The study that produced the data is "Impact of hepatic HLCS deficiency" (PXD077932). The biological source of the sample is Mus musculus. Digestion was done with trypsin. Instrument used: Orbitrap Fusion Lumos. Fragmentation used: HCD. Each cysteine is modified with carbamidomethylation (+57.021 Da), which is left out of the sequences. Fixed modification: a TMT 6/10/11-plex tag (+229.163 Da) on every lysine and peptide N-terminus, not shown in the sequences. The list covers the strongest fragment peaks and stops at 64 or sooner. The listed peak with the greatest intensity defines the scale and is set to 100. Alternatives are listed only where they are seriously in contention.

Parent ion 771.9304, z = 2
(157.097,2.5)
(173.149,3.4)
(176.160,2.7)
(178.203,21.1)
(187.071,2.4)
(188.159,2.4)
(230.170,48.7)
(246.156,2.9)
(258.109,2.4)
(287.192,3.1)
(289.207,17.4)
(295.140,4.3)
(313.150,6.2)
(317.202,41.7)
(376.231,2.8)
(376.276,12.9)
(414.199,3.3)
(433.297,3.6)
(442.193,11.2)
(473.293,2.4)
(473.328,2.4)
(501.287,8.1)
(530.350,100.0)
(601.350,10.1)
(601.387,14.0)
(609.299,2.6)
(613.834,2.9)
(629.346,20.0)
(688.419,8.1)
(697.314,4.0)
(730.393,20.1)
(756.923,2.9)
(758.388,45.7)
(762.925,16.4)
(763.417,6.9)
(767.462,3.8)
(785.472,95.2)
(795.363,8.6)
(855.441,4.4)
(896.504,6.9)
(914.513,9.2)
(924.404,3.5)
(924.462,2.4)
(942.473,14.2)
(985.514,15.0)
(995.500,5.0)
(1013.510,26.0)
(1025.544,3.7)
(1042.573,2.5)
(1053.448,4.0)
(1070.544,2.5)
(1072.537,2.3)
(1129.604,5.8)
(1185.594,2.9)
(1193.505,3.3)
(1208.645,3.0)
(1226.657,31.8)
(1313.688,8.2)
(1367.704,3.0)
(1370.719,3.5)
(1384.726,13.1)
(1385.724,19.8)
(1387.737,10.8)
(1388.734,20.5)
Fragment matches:
ion	m/z
y1	376.276
y2	433.297
y3	530.350
y4	601.387
y5	688.419
y6	785.472
y7	914.513
y8	1042.573
y9	1129.604
y10	1226.657
y10 2+	613.834
b1	317.202
b3	501.287
b4	629.346
b5	758.388
b6	855.441
b7	942.473
b8	1013.510
y6-H2O	767.462
y7-H2O	896.504
y8-NH3	1025.544
y10-H2O	1208.645
b7-H2O	924.462
b8-H2O	995.500
a1	289.207
a3	473.293
a4	601.350
a5	730.393
a8	985.514
prec-H2O 2+	762.925
prec-NH3 2+	763.417
internal QE	258.109
internal PSQ-H2O	295.140
internal PSQ	313.150
internal PSQE	442.193
intact tag	230.170
Peptide call: SPSQEPSAPGK (confidence 99%)
Modifications: only the fixed ones; Monoisotopic mass: 1541.8455 Da; Precursor mass error: +0.5 ppm; Share of listed intensity explained: 79%; Bonds covered: 10 of 10; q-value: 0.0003; From protein: Eukaryotic translation initiation factor 3 subunit B (Eif3b, Q8JZQ9); Residues: 88-98; Neutral mass: 1541.846 Da; Stretches of unproven order: none